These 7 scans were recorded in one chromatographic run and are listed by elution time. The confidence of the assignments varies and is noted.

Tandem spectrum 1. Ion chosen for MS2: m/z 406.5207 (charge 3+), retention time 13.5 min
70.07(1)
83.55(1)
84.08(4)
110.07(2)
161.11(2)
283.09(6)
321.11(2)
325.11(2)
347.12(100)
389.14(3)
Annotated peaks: none
Best candidate: unknown
Measured neutral mass: 1216.540 Da

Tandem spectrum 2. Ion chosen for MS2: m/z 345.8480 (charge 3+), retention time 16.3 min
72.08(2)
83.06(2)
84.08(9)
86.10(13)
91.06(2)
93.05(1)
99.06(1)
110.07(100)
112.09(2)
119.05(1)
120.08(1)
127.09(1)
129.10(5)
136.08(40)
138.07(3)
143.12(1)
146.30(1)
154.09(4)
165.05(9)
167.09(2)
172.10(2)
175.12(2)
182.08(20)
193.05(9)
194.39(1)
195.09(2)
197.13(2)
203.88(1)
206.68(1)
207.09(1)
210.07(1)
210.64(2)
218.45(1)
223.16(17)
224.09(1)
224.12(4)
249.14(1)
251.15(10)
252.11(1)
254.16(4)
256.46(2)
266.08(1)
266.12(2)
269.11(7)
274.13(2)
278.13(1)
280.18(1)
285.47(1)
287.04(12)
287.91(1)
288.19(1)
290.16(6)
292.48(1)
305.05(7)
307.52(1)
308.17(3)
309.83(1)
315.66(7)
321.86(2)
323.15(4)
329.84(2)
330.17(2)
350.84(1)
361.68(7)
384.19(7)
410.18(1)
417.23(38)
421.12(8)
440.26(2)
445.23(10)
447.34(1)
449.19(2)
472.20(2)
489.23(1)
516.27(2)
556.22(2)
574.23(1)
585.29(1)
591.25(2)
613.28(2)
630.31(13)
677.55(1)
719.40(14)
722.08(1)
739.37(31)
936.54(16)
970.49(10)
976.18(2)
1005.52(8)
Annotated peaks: none
Best candidate: not identified
Measured neutral mass: 1034.522 Da
Several fragments fit a peptide of similar m/z: HIGHANHSY, 3+, precursor 345.83. Ions: y1 182.08, b2 251.15, y2 269.11, b3 308.17, b4 445.23, b5 516.27, y5 591.25, b6 630.31

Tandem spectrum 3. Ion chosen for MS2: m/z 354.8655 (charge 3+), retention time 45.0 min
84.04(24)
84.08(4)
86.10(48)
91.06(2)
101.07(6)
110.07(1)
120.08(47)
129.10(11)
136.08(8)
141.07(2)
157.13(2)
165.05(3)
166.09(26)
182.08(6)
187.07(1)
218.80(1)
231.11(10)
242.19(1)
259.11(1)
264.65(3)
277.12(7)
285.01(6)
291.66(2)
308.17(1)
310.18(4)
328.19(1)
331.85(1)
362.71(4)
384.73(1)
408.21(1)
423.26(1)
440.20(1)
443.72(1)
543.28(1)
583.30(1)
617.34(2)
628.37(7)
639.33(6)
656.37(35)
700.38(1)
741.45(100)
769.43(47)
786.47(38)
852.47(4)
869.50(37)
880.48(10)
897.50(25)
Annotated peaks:
y1 +F: 166.09
b4²⁺: 264.65
b8: 897.50
y2-NH3: 277.12
b5-NH3²⁺: 291.66
b6-NH3: 639.33
b8-NH3: 880.48
a8: 869.50
imm(Q-NH3): 84.04
imm(L/I): 86.10
imm(Q): 101.07
imm(F): 120.08
Best candidate: RSQRAGLQF
Chance of being right: 95%
Close rivals: -
Calculated mass: 1061.5730 Da; Bond coverage: 2 of 8; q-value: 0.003; Measured neutral mass: 1061.575 Da

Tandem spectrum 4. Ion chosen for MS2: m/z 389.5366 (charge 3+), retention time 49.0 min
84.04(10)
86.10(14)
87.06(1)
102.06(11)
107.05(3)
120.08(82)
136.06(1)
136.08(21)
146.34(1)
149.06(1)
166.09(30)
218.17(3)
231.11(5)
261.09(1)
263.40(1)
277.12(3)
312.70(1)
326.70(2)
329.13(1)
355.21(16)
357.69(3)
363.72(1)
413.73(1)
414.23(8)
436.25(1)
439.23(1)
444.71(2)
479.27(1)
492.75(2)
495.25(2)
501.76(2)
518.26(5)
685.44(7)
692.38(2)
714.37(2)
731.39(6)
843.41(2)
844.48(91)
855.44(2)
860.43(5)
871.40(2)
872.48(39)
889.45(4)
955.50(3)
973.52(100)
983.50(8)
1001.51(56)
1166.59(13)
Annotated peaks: none
Best candidate: none found
Measured neutral mass: 1165.588 Da

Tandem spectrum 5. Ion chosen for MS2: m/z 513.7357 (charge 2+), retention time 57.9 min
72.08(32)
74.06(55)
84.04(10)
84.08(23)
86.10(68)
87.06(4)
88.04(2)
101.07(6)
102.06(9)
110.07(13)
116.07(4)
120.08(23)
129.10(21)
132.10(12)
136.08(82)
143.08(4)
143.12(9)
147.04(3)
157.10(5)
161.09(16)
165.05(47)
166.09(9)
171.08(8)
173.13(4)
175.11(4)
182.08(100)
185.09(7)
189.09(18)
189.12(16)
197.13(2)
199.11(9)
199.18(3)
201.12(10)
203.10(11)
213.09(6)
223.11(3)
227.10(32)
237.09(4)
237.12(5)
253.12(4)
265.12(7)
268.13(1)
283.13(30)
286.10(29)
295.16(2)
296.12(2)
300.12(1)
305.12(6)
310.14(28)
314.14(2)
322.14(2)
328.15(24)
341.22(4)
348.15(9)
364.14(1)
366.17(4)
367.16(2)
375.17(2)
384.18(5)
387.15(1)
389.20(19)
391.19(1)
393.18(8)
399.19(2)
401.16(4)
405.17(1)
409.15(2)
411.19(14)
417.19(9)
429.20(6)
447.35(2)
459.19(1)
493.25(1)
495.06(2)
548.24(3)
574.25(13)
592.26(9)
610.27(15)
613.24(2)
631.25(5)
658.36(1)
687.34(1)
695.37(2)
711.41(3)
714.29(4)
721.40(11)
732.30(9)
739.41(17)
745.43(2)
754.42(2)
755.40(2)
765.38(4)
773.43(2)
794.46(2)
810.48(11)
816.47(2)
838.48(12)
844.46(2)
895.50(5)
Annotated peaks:
y1 +Y: 182.08
y2 +T: 283.13
y3 +T: 384.18
y5 +PE: 610.27
b2 +TS: 189.09
b4 +DI: 417.19
y2-H2O: 265.12
y3-H2O: 366.17
y5-H2O: 592.26
b2-H2O: 171.08
b3-H2O: 286.10
b4-H2O: 399.19
a1: 74.06
a2: 161.09
a4: 389.20
int(TT-CO): 175.11
int(TT-H2O): 185.09
int(PE-CO): 199.11
int(TT): 203.10
int(PE): 227.10
int(PET-H2O): 310.14
int(PET): 328.15
int(PETT): 429.20
imm(E-H2O): 84.04
imm(L/I): 86.10
imm(D): 88.04
imm(E): 102.06
imm(Y): 136.08
Best candidate: TSDIPETTY
Chance of being right: 95%
Close rivals: -
Calculated mass: 1025.4553 Da; Bond coverage: 5 of 8; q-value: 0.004; Species: Homo sapiens; Measured neutral mass: 1025.457 Da

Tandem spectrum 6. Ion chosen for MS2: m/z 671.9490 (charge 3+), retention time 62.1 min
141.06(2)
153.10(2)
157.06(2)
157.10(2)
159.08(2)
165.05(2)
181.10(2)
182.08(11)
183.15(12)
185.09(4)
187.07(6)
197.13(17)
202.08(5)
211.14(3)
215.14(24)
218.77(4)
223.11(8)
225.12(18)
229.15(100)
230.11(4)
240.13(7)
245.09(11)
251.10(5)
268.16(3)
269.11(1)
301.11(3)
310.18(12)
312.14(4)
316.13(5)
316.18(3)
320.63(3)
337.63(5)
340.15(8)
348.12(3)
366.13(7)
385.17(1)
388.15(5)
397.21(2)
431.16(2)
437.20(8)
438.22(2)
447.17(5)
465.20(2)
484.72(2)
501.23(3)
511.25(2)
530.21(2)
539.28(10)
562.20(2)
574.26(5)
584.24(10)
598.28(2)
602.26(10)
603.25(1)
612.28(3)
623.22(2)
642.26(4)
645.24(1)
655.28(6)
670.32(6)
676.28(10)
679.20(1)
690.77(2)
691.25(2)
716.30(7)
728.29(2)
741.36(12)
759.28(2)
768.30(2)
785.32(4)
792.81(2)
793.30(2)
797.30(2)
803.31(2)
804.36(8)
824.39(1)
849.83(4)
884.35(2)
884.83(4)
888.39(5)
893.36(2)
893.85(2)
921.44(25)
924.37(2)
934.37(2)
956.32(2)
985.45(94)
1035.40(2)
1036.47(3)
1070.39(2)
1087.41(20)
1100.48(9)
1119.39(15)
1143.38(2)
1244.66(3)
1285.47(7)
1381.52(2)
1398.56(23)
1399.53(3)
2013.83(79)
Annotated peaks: none
Best candidate: unidentified
Measured neutral mass: 2012.825 Da

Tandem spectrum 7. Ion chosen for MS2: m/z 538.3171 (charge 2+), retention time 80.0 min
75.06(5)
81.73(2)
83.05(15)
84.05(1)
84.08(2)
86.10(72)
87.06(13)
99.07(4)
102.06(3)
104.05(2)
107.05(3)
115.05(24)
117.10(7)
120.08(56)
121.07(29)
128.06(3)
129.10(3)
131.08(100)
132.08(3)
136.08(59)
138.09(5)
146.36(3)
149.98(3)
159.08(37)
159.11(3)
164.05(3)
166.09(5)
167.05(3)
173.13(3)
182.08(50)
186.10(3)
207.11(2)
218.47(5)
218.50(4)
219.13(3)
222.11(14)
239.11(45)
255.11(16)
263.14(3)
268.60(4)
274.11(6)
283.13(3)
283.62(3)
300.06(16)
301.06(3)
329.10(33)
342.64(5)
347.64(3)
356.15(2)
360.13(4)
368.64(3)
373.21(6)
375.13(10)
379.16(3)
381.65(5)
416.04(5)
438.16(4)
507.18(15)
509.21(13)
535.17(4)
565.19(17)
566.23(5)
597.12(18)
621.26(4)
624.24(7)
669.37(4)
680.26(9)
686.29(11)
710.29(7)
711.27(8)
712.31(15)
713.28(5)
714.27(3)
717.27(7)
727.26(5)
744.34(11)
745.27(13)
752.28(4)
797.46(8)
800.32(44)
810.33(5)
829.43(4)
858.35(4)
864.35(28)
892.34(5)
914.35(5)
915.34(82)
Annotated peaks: none
Best candidate: unassigned
Measured neutral mass: 1074.620 Da

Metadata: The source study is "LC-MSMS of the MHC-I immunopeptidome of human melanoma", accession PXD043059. Organism of origin: Homo sapiens. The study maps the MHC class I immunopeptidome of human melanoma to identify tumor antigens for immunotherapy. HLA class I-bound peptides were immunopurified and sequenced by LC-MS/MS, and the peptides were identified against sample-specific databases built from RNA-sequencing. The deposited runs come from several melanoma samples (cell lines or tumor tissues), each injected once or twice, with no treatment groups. Conditions of this sample: extract: MHC class I immunoprecipitated peptides. Note that the peptides were measured with no protease digestion. Instrument of acquisition: orbitrap.